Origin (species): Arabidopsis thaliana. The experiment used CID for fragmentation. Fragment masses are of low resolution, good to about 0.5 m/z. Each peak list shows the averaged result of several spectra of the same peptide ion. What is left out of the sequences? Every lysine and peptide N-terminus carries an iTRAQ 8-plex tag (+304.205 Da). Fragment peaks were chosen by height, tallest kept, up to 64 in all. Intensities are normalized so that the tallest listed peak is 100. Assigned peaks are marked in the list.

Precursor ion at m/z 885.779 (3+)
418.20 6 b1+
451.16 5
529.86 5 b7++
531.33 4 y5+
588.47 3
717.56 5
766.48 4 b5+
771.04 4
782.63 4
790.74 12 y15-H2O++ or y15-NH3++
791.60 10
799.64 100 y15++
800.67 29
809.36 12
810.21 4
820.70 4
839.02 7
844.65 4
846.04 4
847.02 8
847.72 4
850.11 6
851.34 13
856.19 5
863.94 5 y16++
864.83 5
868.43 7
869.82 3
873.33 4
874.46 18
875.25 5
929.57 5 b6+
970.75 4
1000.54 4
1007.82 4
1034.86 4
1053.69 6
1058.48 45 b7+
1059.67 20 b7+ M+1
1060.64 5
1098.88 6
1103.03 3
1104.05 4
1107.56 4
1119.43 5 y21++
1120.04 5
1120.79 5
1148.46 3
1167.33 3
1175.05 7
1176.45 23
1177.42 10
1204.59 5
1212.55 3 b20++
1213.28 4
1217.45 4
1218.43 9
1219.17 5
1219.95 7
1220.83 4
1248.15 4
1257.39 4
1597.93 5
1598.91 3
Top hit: IGPGHYEPPNGSQNWSVAVEGR, very likely, 90%
Modifications: only the fixed ones; Molecular formula: C110[13C]7H175N34[15N]O36; Cleavages seen: 6 of 21; Protein match: Alpha-amylase 3, chloroplastic (AMY3, Q94A41); Protein positions: 858-879; Protein's organism: Arabidopsis thaliana